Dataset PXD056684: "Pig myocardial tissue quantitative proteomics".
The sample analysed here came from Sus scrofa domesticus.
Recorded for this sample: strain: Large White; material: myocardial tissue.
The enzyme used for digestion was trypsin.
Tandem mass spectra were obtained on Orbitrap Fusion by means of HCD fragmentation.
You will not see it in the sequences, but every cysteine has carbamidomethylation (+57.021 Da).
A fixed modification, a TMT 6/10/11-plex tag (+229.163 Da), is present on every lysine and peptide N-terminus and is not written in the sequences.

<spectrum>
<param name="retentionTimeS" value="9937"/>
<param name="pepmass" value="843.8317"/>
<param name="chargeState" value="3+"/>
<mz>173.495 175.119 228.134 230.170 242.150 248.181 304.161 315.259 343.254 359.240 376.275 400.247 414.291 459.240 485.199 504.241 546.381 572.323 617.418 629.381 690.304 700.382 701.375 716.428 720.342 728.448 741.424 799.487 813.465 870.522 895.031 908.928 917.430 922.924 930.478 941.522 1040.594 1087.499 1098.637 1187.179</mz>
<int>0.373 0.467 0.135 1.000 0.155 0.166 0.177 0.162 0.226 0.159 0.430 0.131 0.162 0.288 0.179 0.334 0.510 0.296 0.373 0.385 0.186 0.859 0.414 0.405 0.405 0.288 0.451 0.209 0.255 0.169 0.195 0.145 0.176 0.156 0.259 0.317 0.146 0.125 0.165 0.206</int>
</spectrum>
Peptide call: IASQVAALDLGYKPGVEAIR
Certainty: very strong, 99%
Lower-ranked matches: none close
Formula: C109[13C]8H195N27[15N]2O32 | Bond coverage: 10 of 19 | Neutral mass: 2528.473 Da | Order not shown by the fragments: S3-Q4, L8-D9, L10-K13, P14-E17, A18-I19
Annotation: cleaved tag at 230.17, y1 at 175.12, y7 at 741.42, y11²⁺ at 716.43, b4 at 629.38, b5 at 728.45, b1 at 343.25, b6 at 799.49, b13²⁺ at 895.03, b7 at 870.52, b9 at 1098.64, a1 at 315.26, b2 at 414.29, y3 at 359.24, VAA internal at 242.15
Another precursor seems to contribute: NDLQLQVQAEQDNLADAEER, 3+, precursor 843.42. Ions: y2 at 304.16, b2 at 459.24, y4 at 504.24, b3 at 572.32, y6 at 690.30, b4 at 700.38, b5 at 813.47, y8 at 917.43, b6 at 941.52, b7 at 1040.59